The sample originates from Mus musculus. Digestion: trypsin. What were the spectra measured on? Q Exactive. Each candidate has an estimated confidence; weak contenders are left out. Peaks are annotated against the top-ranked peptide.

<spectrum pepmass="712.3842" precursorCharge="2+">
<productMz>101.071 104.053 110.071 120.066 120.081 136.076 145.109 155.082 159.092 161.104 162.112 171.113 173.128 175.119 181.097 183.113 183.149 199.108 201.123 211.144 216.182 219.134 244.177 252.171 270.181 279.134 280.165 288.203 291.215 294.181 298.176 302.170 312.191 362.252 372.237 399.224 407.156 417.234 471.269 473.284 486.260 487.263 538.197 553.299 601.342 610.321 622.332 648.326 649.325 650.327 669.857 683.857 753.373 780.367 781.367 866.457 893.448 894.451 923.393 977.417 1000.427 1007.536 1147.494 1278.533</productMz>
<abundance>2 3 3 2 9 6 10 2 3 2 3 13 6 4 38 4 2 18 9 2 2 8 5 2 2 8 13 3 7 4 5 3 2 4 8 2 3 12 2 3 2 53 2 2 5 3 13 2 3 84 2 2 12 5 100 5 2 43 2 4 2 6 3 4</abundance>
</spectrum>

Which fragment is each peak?
120.066 = y1; 219.134 = y2; 417.234 = y4; 244.177 = b1; 372.237 = b2; 487.263 = b3; 650.327 = b4; 781.367 = b5; 894.451 = b6; 1007.536 = b7; 201.123 = y2-H2O; 302.170 = y3-H2O; 399.224 = y4-H2O; 216.182 = a1; 622.332 = a4; 753.373 = a5; 866.457 = a6; 171.113 = int(PT-CO); 181.097 = int(PT-H2O); 183.149 = int(LP-CO); 199.108 = int(PT); 211.144 = int(LP); 280.165 = int(PTV-H2O); 294.181 = int(LPT-H2O); 298.176 = int(PTV); 312.191 = int(LPT); 407.156 = int(QDY); 538.197 = int(QDYM); 101.071 = Imm-Q; 104.053 = Imm-M; 136.076 = Imm-Y; 145.109 = tag ion

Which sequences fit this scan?
(+144.10)-VQDYMILPTVT
Confidence: 99%
Next best: none found

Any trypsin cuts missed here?
None present.

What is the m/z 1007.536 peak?
Identity of m/z 1007.536: b7 - the first 7 residues (VQDYMIL), charge 1+.

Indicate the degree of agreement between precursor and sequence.
The theoretical value, m/z 712.3848, yields a relative error of -0.8 ppm.

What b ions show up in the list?
b1, b2, b3, b4, b5, b6 and b7.